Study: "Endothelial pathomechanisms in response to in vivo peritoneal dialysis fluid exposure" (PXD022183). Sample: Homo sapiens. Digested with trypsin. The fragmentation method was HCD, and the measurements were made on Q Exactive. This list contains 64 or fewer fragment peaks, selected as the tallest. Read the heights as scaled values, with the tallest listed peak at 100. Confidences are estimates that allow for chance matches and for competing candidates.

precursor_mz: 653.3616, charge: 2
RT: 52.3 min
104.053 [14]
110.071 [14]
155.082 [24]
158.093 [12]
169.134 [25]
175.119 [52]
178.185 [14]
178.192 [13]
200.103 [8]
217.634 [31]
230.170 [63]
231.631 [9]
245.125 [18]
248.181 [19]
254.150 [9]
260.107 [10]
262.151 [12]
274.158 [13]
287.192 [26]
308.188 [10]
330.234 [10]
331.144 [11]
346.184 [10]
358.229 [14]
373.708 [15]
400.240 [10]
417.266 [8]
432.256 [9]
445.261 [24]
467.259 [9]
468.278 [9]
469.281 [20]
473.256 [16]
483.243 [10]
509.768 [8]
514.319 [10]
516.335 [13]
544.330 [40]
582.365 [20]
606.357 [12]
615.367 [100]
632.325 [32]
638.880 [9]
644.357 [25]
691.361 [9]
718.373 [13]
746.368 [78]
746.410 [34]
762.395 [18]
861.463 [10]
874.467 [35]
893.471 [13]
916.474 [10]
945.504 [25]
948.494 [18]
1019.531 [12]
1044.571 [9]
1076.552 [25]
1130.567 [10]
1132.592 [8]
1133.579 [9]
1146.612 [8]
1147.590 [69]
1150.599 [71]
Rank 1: (+229.16)-GASVAMQAVSR
Posterior probability: 0.99
Other candidates: n/a
Mods: a TMT 6/10/11-plex tag on the N-terminus
Molecular formula: C51[13C]4H97N16[15N]O17S
Monoisotopic mass: 1304.7074 Da
Backbone bonds with an ion: 10 of 10
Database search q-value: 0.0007
Source protein: Perilipin-1 (PLIN1, O60240)
Location: 264-274
Organism: Homo sapiens
Order taken from the database: none
Peak labels:
104.053 [14] = imm(M)
110.071 [14] = unknown
155.082 [24] = unknown
158.093 [12] = y1-NH3
169.134 [25] = unknown
175.119 [52] = y1
178.185 [14] = unknown
178.192 [13] = unknown
200.103 [8] = internal QA
217.634 [31] = unknown
230.170 [63] = cleaved tag
231.631 [9] = unknown
245.125 [18] = y2-NH3
248.181 [19] = unknown
254.150 [9] = unknown
260.107 [10] = internal MQ
262.151 [12] = y2
274.158 [13] = unknown
287.192 [26] = b1
308.188 [10] = unknown
330.234 [10] = a2
331.144 [11] = internal AMQ
346.184 [10] = y6^2
358.229 [14] = b2
373.708 [15] = unknown
400.240 [10] = unknown
417.266 [8] = a3
432.256 [9] = y4
445.261 [24] = b3
467.259 [9] = unknown
468.278 [9] = unknown
469.281 [20] = unknown
473.256 [16] = unknown
483.243 [10] = unknown
509.768 [8] = unknown
514.319 [10] = unknown
516.335 [13] = a4
544.330 [40] = b4
582.365 [20] = unknown
606.357 [12] = unknown
615.367 [100] = b5
632.325 [32] = unknown
638.880 [9] = unknown
644.357 [25] = precursor-H2O^2
691.361 [9] = y6
718.373 [13] = unknown
746.368 [78] = unknown
746.410 [34] = b6
762.395 [18] = y7
861.463 [10] = y8
874.467 [35] = b7
893.471 [13] = unknown
916.474 [10] = unknown
945.504 [25] = b8
948.494 [18] = y9
1019.531 [12] = y10
1044.571 [9] = b9
1076.552 [25] = unknown
1130.567 [10] = unknown
1132.592 [8] = unknown
1133.579 [9] = unknown
1146.612 [8] = unknown
1147.590 [69] = unknown
1150.599 [71] = unknown